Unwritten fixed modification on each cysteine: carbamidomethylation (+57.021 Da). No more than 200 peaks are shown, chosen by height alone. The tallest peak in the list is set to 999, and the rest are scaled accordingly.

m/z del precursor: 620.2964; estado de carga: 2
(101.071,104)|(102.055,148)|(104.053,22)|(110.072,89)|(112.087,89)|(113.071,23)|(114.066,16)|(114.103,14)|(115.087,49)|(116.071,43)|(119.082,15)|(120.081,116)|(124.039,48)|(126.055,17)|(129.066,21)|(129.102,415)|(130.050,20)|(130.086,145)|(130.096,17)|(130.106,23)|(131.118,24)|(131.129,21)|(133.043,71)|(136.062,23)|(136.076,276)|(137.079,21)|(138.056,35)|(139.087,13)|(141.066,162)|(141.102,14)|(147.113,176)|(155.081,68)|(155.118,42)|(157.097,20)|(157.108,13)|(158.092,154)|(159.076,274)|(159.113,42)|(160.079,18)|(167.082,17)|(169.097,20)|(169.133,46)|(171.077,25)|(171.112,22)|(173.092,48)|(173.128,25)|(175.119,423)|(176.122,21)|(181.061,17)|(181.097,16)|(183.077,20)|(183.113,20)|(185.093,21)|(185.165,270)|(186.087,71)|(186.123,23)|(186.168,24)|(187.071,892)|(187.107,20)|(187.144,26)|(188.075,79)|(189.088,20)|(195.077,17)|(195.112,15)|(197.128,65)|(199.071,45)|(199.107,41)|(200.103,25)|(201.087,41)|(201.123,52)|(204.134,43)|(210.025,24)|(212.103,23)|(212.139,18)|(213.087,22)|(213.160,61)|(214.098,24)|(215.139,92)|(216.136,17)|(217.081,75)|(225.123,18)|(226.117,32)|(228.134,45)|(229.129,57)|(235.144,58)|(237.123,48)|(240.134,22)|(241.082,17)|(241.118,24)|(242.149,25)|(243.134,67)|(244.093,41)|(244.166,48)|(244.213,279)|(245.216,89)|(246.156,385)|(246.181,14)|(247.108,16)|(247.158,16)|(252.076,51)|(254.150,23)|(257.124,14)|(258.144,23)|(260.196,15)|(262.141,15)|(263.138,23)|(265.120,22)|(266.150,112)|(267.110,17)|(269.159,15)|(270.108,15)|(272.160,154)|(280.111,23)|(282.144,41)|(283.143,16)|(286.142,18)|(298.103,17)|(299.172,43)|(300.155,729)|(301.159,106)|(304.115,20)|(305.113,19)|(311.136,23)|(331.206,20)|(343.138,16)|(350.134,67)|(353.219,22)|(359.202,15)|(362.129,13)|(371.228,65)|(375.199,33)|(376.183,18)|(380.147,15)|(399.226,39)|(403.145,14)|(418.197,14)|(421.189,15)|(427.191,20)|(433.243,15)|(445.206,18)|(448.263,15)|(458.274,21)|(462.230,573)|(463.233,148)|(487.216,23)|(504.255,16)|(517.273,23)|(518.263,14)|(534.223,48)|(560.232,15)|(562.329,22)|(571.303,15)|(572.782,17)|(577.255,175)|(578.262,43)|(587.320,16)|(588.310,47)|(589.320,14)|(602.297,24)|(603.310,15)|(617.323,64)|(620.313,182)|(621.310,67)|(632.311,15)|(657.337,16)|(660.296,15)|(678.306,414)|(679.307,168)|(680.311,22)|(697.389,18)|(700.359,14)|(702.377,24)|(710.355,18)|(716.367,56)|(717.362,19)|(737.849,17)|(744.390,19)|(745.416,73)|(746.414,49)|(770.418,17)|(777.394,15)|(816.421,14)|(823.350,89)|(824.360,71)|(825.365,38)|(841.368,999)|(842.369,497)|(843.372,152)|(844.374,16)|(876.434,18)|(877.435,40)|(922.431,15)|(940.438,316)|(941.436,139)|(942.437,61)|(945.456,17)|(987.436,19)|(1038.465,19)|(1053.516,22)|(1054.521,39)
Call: GELVYTDSEAR (near certain, 99%)
Molecular formula: C52H82N14O21
Calculated monoisotopic mass: 1238.5779 Da
Error: +0.3 ppm
Protein: Plectin (PLEC, Q15149)
Residues: 3029-3039
Taxon: Homo sapiens
Neutral mass: 1238.578 Da
Fragment matches:
- y1, 175.12
- y2, 246.16
- y3, 375.20
- y4, 462.23
- y5, 577.26
- y6, 678.31
- y7, 841.37
- y7(2+), 421.19
- y8, 940.44
- y9, 1053.52
- b2, 187.07
- b3, 300.16
- b4, 399.23
- y1-H2O, 157.11
- y1-NH3, 158.09
- y2-NH3, 229.13
- y4-NH3, 445.21
- y5-NH3, 560.23
- y6-H2O, 660.30
- y7-H2O, 823.35
- y8-H2O, 922.43
- y9-H2O(2+), 518.26
- b3-H2O, 282.14
- a2, 159.08
- a3, 272.16
- a4, 371.23
- internal-EA-CO, 173.09
- internal-EA-H2O, 183.08
- internal-LV-CO, 185.17
- internal-TD-CO, 189.09
- internal-TD-H2O, 199.07
- internal-EA, 201.09
- internal-LV, 213.16
- internal-EL-CO, 215.14
- internal-TD, 217.08
- internal-EL-H2O, 225.12
- internal-VY-CO, 235.14
- internal-YT-CO, 237.12
- internal-EL, 243.13
- internal-YT-H2O, 247.11
- internal-VY, 263.14
- internal-YT, 265.12
- internal-TDS, 304.12
- internal-YTD, 380.15
- internal-DSEA, 403.15
- Imm-E, 102.06
- Imm-R-NH3, 112.09
- Imm-Y, 136.08
- Imm-Y 13C, 137.08
- a2 13C, 160.08
- y1 13C, 176.12
- internal-LV-CO 13C, 186.17
- b2 13C, 188.08
- y2 13C, 247.16
- b3 13C, 301.16
- y4 13C, 463.23
- y5 13C, 578.26
- y6 13C, 679.31
- y6 13C2, 680.31
- y7-H2O 13C, 824.36
- y7-H2O 13C2, 825.37
- y7 13C, 842.37
- y7 13C2, 843.37
- y7 13C3, 844.37
- y8 13C, 941.44
- y8 13C2, 942.44

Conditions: The sample under study is from Homo sapiens. Sample details: material: primary macrophages; treatment: uninfected; time: 6 h; extract: phosphopeptide enrichment (iron affinity); method: Q Exactive positive DDA top10 HCD, 110 min gradient. Precursor fragmentation: HCD.